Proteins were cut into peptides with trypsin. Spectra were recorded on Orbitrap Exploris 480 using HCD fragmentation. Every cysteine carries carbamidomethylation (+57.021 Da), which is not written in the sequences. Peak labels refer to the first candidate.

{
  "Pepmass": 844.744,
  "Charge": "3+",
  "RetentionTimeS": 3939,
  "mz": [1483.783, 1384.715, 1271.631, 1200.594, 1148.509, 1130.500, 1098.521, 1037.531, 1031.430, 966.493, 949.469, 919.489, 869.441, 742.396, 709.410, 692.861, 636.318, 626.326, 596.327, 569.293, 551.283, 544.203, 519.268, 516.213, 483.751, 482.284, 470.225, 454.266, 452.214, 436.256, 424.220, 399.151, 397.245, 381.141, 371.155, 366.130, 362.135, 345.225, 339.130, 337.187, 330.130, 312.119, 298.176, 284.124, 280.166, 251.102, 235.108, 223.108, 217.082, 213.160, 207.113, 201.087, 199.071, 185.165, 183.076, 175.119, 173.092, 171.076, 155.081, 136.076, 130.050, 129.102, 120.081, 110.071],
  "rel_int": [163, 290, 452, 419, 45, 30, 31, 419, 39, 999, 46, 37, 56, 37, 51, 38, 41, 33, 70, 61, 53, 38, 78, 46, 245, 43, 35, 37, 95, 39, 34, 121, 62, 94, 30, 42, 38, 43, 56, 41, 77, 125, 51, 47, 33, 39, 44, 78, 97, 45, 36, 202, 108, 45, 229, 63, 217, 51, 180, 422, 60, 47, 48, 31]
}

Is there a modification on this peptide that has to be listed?
No modification to report.

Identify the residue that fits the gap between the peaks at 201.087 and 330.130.
The peaks are 129.043 apart, matching glutamate (E) with residue mass 129.043.

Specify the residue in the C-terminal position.
Arginine, R.

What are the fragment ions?
175.119 y1, 345.225 y3, 482.284 y4, 596.327 y5, 709.410 y6, 869.441 y7, 966.493 y8, 483.751 y8++, 1037.531 y9, 519.268 y9++, 1200.594 y10, 1271.631 y11, 636.318 y11++, 1384.715 y12, 692.861 y12++, 1483.783 y13, 742.396 y13++, 919.489 y17++, 201.087 b2, 330.130 b3, 1148.509 b11, 949.469 y8-NH3, 183.076 b2-H2O, 312.119 b3-H2O, 399.151 b4-H2O, 1031.430 b10-H2O, 1130.500 b11-H2O, 173.092 a2, 155.081 internal-GP, 185.165 internal-IV-CO, 199.071 internal-ES-H2O, 207.113 internal-AY-CO, 213.160 internal-IV, 217.082 internal-ES, 223.108 internal-SY-CO, 235.108 internal-AY, 251.102 internal-SY, 280.166 internal-PSI-H2O, 298.176 internal-PSI, 366.130 internal-SYD, 397.245 internal-PSIV, 110.071 immonium H, 136.076 immonium Y

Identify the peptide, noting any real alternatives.
EAESYDGPSIVIAYAPCINHGIR - 99%

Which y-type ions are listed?
y1, y3, y4, y5, y6, y7, y8, y9, y10, y11, y12, y13 and y17.